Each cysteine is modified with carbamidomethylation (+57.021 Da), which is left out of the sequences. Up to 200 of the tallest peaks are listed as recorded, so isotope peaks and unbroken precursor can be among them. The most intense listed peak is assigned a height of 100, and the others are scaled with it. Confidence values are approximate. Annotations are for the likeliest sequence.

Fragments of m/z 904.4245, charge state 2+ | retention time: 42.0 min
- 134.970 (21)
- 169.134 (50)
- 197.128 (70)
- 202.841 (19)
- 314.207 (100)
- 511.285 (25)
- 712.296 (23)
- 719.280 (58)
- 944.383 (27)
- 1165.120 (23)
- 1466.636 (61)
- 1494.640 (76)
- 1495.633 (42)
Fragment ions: y3 = 314.207 | b8 = 944.383 | b14 = 1494.640 | a14 = 1466.636 | b14 isotope = 1495.633
Proposed sequence: NRDNNCGIASSASFPVV
Posterior probability: 0.60
Precursor neutral mass: 1806.834 Da

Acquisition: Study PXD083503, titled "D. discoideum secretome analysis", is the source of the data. Sample from Dictyostelium discoideum. The peptides come from proteins digested with trypsin. Spectra were acquired on Q Exactive.